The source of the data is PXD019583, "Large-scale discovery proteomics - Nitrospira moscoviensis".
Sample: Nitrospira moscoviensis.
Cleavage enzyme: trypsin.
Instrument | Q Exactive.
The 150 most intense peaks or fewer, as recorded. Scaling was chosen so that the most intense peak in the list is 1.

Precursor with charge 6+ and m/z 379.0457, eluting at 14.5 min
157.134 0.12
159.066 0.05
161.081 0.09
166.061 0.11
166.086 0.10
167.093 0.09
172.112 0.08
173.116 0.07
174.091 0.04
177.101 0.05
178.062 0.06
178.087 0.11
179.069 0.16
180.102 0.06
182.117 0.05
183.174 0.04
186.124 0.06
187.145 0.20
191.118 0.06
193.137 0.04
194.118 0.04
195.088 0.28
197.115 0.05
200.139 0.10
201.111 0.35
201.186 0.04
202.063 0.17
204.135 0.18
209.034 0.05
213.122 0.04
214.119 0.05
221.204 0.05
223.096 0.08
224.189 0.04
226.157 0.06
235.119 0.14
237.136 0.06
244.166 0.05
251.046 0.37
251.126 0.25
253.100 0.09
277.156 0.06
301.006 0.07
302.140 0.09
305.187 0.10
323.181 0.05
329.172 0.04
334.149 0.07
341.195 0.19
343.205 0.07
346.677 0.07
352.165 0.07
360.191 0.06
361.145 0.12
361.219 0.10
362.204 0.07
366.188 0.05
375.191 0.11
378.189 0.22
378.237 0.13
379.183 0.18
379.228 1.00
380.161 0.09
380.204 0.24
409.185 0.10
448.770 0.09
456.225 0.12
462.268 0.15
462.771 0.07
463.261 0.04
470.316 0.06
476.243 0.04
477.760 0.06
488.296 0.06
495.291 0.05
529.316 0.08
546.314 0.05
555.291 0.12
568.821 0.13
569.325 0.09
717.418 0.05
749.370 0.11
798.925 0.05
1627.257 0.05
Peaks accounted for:
204.135 y2
341.195 y3
456.225 y4
555.291 y5
346.677 y6²⁺
749.370 y7
375.191 y7²⁺
462.268 b7²⁺
568.821 b9²⁺
186.124 y2-H2O
366.188 y7-H2O²⁺
462.771 b7²⁺ 13C
569.325 b9²⁺ 13C
Best hit: FERKKPHVNIGTIGHVDHGK
Probability correct: 0.90
Modifications: none; Formula: C101H161N33O27; Calculated monoisotopic mass: 2268.2240 Da; Error: +2.9 ppm; Intensity explained: 16%; Backbone bonds with an ion: 8 of 19; Protein match: Elongation factor Tu (tufB, A0A0K2G9S8); Organism: Nitrospira moscoviensis; Residues whose order the peaks leave open: F1-H7, V8-N9, I10-I13, G19-K20